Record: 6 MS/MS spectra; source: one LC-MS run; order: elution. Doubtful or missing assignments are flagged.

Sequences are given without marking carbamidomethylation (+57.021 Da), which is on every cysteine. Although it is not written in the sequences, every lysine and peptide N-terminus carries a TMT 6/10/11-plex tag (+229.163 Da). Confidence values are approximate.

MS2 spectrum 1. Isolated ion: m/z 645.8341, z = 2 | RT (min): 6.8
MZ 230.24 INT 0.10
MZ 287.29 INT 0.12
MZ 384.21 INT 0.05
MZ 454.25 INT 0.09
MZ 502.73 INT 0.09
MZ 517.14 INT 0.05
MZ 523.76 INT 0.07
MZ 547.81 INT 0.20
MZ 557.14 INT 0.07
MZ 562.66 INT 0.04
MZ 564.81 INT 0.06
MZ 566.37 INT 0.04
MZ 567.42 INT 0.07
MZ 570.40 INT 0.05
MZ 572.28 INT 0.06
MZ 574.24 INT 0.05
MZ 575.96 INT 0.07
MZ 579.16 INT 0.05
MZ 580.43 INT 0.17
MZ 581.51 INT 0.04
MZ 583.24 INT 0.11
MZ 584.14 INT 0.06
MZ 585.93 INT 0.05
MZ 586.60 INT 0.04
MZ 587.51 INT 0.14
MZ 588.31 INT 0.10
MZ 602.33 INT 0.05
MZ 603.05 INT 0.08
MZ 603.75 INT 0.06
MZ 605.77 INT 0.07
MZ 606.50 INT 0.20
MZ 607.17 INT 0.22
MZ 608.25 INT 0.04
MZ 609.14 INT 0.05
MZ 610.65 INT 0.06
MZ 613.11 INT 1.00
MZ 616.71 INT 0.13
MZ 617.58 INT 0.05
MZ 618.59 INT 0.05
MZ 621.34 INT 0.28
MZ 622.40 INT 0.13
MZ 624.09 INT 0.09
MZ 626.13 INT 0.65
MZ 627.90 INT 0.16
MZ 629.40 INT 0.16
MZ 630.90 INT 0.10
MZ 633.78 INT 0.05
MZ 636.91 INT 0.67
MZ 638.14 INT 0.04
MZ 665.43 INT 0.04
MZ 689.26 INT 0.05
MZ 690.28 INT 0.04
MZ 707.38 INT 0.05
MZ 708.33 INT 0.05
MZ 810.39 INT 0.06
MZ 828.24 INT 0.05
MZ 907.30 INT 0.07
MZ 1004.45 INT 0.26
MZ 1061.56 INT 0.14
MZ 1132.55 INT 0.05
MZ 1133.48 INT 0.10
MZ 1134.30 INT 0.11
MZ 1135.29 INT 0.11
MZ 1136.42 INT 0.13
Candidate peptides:
  GPPPSYGGSSR, 0.80
  something unlisted, 0.20
Fragment matches: 287.29: b1 | 384.21: b2 | 454.25: y9^2 | 502.73: y10^2 | 609.14: y6-NH3 | 626.13: y6 | 636.91: p-H2O^2 | 665.43: b5 | 828.24: b6 | 907.30: y9 | 1004.45: y10

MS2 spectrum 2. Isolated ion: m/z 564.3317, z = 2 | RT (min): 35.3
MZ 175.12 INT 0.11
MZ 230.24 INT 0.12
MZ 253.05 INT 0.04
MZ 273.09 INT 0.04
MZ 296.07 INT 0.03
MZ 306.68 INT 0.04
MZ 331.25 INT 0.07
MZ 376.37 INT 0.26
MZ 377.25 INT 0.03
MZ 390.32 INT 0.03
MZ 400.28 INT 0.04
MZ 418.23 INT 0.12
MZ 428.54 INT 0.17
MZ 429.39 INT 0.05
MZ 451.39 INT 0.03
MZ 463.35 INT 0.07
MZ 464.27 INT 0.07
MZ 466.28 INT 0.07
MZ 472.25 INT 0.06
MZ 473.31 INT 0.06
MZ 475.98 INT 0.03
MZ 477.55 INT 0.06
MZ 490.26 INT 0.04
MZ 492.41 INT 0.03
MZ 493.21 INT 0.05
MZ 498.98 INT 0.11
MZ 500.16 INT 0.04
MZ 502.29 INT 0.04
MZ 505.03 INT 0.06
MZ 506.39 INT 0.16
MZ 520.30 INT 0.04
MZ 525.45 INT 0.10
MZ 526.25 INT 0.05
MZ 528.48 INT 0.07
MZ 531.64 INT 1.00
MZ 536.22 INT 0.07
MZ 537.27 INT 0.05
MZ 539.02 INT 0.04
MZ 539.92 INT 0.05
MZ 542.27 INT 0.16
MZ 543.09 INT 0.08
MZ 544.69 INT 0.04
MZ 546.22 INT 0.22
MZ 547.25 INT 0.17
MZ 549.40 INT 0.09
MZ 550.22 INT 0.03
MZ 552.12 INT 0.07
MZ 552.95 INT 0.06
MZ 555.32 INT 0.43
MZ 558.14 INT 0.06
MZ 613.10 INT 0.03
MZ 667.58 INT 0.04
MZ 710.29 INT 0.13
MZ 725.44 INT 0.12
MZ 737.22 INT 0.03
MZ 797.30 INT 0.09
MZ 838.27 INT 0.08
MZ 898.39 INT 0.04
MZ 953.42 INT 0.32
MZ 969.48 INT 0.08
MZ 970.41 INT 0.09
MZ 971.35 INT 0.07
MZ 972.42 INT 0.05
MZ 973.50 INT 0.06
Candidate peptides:
  TSPPLLDR, 0.85
  something unlisted, 0.15
Formula: C47[13C]4H87N12[15N]O15
Protein match: Serine/arginine repetitive matrix protein 2 (SRRM2, Q9UQ35)
Fragment matches: 175.12: y1 | 273.09: y2-NH3 | 331.25: b1 | 418.23: b2 | 555.32: p-H2O^2 | 710.29: y6 | 725.44: b5 | 797.30: y7 | 838.27: b6 | 953.42: b7

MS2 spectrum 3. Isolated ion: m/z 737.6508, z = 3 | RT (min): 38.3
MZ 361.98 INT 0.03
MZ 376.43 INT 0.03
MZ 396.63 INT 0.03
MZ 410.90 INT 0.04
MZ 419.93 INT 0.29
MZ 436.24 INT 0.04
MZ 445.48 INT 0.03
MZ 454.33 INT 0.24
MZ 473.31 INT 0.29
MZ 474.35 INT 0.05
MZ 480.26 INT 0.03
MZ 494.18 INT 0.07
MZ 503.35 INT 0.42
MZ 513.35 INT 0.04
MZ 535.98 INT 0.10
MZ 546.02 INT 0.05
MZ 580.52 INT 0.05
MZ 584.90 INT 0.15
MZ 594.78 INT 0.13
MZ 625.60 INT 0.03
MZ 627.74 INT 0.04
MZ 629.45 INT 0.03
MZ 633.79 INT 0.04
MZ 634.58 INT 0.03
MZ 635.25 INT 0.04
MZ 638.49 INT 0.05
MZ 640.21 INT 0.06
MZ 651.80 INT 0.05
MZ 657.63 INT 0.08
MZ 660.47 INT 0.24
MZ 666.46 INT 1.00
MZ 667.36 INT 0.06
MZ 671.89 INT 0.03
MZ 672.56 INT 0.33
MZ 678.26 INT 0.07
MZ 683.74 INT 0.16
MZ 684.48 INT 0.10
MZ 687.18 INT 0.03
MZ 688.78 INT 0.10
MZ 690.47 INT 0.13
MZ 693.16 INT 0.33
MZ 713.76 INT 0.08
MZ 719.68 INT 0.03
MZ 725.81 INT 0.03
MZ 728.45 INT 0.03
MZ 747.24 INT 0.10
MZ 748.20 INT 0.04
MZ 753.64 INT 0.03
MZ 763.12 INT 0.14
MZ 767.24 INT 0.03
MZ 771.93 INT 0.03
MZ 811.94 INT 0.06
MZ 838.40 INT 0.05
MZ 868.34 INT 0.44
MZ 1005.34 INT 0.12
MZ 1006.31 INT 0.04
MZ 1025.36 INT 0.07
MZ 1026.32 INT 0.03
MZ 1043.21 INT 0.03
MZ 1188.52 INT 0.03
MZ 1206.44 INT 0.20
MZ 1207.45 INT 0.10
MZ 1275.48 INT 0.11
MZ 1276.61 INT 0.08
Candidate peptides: unassigned

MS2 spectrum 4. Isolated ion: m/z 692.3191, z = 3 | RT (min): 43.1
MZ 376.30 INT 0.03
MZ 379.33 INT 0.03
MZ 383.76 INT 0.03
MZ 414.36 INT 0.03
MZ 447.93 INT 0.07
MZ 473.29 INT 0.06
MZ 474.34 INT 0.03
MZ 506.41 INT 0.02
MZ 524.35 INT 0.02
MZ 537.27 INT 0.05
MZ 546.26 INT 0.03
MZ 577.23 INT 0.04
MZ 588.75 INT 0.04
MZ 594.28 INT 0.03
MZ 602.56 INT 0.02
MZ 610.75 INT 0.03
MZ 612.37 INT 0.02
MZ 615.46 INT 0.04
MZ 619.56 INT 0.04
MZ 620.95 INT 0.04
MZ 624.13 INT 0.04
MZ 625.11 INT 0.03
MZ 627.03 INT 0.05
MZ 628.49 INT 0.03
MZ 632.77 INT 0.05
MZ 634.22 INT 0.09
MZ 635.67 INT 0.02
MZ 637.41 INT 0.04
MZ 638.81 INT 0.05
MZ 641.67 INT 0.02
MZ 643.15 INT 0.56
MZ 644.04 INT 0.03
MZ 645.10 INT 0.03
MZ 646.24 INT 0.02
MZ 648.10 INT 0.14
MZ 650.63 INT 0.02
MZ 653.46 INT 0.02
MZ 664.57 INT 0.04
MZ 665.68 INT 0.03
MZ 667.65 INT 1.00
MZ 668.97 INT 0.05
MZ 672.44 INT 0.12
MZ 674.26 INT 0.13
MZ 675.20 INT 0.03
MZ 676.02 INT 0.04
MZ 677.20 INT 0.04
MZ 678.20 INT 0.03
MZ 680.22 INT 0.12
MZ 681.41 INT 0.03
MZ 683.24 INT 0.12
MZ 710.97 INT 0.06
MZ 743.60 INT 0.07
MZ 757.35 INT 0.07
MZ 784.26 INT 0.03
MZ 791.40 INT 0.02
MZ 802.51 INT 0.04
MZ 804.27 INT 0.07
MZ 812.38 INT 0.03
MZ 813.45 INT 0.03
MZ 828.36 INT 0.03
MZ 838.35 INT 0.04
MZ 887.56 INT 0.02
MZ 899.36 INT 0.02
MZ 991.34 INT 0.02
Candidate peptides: no confident match

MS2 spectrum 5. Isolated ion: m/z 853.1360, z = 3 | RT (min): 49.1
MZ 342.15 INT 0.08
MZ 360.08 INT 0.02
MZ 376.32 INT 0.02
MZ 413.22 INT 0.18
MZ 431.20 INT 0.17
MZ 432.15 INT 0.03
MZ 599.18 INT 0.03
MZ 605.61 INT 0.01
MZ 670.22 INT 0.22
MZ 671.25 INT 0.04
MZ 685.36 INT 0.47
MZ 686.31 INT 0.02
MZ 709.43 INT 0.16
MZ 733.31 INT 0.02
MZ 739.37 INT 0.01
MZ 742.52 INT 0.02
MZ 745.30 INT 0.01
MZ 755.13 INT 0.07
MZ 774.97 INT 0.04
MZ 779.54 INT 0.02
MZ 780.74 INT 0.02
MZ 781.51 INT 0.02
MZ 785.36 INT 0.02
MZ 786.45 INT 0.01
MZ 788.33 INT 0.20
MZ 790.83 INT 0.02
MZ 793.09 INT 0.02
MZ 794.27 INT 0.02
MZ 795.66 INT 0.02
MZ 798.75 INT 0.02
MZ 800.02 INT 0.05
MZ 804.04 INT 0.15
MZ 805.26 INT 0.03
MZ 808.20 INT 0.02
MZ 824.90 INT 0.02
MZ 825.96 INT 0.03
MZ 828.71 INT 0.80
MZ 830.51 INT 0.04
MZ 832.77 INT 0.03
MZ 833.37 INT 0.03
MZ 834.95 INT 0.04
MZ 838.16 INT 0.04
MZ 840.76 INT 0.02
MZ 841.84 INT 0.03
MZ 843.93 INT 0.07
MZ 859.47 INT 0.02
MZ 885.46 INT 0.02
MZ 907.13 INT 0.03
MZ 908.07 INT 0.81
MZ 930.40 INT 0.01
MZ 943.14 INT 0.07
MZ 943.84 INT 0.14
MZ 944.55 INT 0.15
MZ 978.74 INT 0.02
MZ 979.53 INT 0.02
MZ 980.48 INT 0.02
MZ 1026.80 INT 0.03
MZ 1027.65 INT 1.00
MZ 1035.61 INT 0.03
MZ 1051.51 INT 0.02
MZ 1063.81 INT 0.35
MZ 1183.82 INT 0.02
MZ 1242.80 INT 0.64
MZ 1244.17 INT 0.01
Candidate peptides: no reliable match

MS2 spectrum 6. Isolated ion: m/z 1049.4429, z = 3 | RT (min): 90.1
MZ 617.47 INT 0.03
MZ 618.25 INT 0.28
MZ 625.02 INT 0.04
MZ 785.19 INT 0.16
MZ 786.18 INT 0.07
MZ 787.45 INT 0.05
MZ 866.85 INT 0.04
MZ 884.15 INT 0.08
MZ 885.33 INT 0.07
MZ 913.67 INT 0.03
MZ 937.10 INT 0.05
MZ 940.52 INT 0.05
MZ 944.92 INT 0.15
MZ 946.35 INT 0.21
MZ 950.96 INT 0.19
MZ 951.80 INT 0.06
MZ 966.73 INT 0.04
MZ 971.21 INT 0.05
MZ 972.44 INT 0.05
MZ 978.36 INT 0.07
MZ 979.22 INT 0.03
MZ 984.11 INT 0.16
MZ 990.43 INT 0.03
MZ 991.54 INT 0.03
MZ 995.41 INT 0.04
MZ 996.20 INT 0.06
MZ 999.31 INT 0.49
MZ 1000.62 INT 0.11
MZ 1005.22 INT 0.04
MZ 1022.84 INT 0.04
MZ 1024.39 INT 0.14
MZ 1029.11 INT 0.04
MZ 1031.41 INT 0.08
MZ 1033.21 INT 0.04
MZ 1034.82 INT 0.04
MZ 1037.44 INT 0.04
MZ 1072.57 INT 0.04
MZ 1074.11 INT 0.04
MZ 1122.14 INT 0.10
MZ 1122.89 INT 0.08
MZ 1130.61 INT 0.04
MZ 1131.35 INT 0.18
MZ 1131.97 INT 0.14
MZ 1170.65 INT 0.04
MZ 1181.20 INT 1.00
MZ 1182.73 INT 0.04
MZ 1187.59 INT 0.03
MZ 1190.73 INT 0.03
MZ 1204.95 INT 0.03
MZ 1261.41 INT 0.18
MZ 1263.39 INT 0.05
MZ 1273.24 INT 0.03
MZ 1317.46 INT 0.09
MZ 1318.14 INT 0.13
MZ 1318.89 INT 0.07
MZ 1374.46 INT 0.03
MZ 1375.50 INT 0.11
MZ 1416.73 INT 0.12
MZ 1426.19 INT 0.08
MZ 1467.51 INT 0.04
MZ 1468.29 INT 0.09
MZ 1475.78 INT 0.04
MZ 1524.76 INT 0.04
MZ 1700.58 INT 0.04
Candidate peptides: no reliable match

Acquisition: Organism: Homo sapiens. The study examines how short (3 h) amino acid withdrawal remodels the phosphoproteome of cytosolic and nuclear fractions of HEK293T cells. Fractionated samples from fed and starved cells were combined by TMT labelling, enriched for phosphopeptides and split into high-pH fractions. Sample conditions: strain: HEK293T; material: cells; extract: phosphopeptide enrichment (Fe-NTA); fraction: 4. The proteins were cleaved with trypsin. Precursors were fragmented using CID; instrument: Orbitrap Fusion Lumos. Expect fragment mass errors of up to 0.5 m/z.